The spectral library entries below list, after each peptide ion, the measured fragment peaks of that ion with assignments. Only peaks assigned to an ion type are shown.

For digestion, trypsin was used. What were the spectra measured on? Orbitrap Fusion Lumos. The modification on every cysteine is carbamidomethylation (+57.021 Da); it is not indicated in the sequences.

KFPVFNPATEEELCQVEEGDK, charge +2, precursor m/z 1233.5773
m/z: 120.081 I: 13 ion: Imm-F
m/z: 129.102 I: 54 ion: y1-H2O
m/z: 147.112 I: 17 ion: y1
m/z: 169.133 I: 62 ion: internal PV-CO
m/z: 197.128 I: 77 ion: internal PV
m/z: 245.128 I: 16 ion: internal FP
m/z: 262.117 I: 17 ion: internal FN
m/z: 276.171 I: 18 ion: b2
m/z: 289.096 I: 15 ion: internal CQ
m/z: 319.161 I: 45 ion: y3
m/z: 344.196 I: 100 ion: internal FPV
m/z: 430.194 I: 16 ion: y4-H2O
m/z: 448.204 I: 44 ion: y4
m/z: 458.238 I: 73 ion: internal PVFN
m/z: 472.292 I: 13 ion: b4
m/z: 559.237 I: 25 ion: y5-H2O
m/z: 577.242 I: 64 ion: y5
m/z: 619.360 I: 13 ion: b5
m/z: 657.270 I: 24 ion: internal PATEEE
m/z: 676.309 I: 27 ion: y6
m/z: 716.379 I: 33 ion: b6-NH3
m/z: 733.406 I: 20 ion: b6
m/z: 804.371 I: 26 ion: y7
m/z: 964.405 I: 53 ion: y8
m/z: 1077.498 I: 29 ion: y9
m/z: 1206.520 I: 23 ion: y10
m/z: 1335.572 I: 27 ion: y11
m/z: 1464.635 I: 17 ion: y12
m/z: 1565.667 I: 15 ion: y13
m/z: 1733.757 I: 58 ion: y15
m/z: 1847.809 I: 15 ion: y16
m/z: 2190.970 I: 27 ion: y19
P(correct): 99%

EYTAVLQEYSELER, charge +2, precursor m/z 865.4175
m/z: 136.075 I: 7 ion: Imm-Y
m/z: 145.097 I: 3 ion: internal TA-CO
m/z: 173.091 I: 11 ion: internal TA
m/z: 175.119 I: 16 ion: y1
m/z: 242.149 I: 4 ion: internal LQ
m/z: 265.118 I: 26 ion: a2
m/z: 272.160 I: 7 ion: internal TAV
m/z: 275.102 I: 10 ion: b2-H2O
m/z: 293.113 I: 12 ion: b2
m/z: 304.161 I: 3 ion: y2
m/z: 371.193 I: 4 ion: internal LQE
m/z: 376.149 I: 29 ion: b3-H2O
m/z: 394.162 I: 8 ion: b3
m/z: 417.243 I: 6 ion: y3
m/z: 447.187 I: 26 ion: b4-H2O
m/z: 465.197 I: 8 ion: b4
m/z: 518.246 I: 8 ion: y8-H2O++
m/z: 564.266 I: 5 ion: b5
m/z: 633.324 I: 12 ion: y5
m/z: 796.383 I: 28 ion: y6
m/z: 907.414 I: 4 ion: y7-H2O
m/z: 925.424 I: 38 ion: y7
m/z: 1035.478 I: 8 ion: y8-H2O
m/z: 1036.460 I: 16 ion: y8-NH3
m/z: 1053.481 I: 61 ion: y8
m/z: 1148.562 I: 4 ion: y9-H2O
m/z: 1149.543 I: 3 ion: y9-NH3
m/z: 1166.564 I: 100 ion: y9
m/z: 1265.630 I: 37 ion: y10
m/z: 1336.681 I: 13 ion: y11
m/z: 1437.711 I: 13 ion: y12
P(correct): 99%

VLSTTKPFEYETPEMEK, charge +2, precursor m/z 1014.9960
m/z: 129.102 I: 60 ion: y1-H2O
m/z: 130.086 I: 11 ion: y1-NH3
m/z: 147.112 I: 11 ion: y1
m/z: 185.165 I: 33 ion: a2
m/z: 199.107 I: 7 ion: internal TP
m/z: 201.122 I: 6 ion: internal LS
m/z: 212.140 I: 11 ion: internal TK-H2O
m/z: 213.160 I: 29 ion: b2
m/z: 217.132 I: 7 ion: internal PF-CO
m/z: 227.102 I: 18 ion: internal PE
m/z: 230.150 I: 31 ion: internal TK
m/z: 245.128 I: 7 ion: internal PF
m/z: 258.143 I: 11 ion: y2-H2O
m/z: 276.155 I: 11 ion: y2
m/z: 282.180 I: 6 ion: b3-H2O
m/z: 300.191 I: 11 ion: b3
m/z: 358.141 I: 9 ion: internal PEM
m/z: 374.167 I: 18 ion: internal PFE
m/z: 383.227 I: 10 ion: b4-H2O
m/z: 407.194 I: 25 ion: y3
m/z: 484.280 I: 15 ion: b5-H2O
m/z: 487.185 I: 13 ion: internal PEME
m/z: 537.235 I: 7 ion: internal PFEY
m/z: 633.289 I: 100 ion: y5
m/z: 666.272 I: 14 ion: internal PFEYE
m/z: 734.338 I: 27 ion: y6
m/z: 767.320 I: 20 ion: internal PFEYET
m/z: 1026.441 I: 16 ion: y8
m/z: 1155.483 I: 10 ion: y9
m/z: 1381.593 I: 12 ion: y11-H2O
m/z: 1399.605 I: 86 ion: y11
P(correct): 99%

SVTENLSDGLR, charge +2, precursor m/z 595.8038
m/z: 159.113 I: 89 ion: a2
m/z: 175.119 I: 11 ion: y1
m/z: 187.108 I: 33 ion: b2
m/z: 200.139 I: 2 ion: internal NL-CO
m/z: 201.123 I: 3 ion: internal VT
m/z: 203.102 I: 17 ion: internal TE-CO
m/z: 213.086 I: 4 ion: internal TE-H2O
m/z: 228.135 I: 2 ion: internal NL
m/z: 231.097 I: 17 ion: internal TE
m/z: 244.091 I: 3 ion: internal EN
m/z: 270.144 I: 8 ion: b3-H2O
m/z: 288.155 I: 8 ion: b3
m/z: 345.224 I: 43 ion: y3
m/z: 399.188 I: 3 ion: b4-H2O
m/z: 460.251 I: 10 ion: y4
m/z: 493.752 I: 2 ion: y9-H2O++
m/z: 494.244 I: 2 ion: y9-NH3++
m/z: 514.218 I: 2 ion: b5-NH3
m/z: 547.282 I: 57 ion: y5
m/z: 660.367 I: 25 ion: y6
m/z: 757.383 I: 9 ion: y7-NH3
m/z: 774.408 I: 77 ion: y7
m/z: 885.444 I: 3 ion: y8-H2O
m/z: 886.430 I: 6 ion: y8-NH3
m/z: 903.450 I: 39 ion: y8
m/z: 1004.498 I: 100 ion: y9
P(correct): 99%

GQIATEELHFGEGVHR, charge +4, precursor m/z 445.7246
m/z: 110.071 I: 56 ion: Imm-H
m/z: 169.060 I: 34 ion: b2-NH3
m/z: 175.119 I: 81 ion: y1
m/z: 186.087 I: 46 ion: b2
m/z: 312.180 I: 28 ion: y2
m/z: 441.219 I: 100 ion: prec-H2O++++
m/z: 654.332 I: 40 ion: y6
m/z: 741.358 I: 18 ion: y13++
m/z: 801.398 I: 71 ion: y7
m/z: 938.453 I: 76 ion: y8
m/z: 1291.610 I: 24 ion: y11-H2O
P(correct): 99%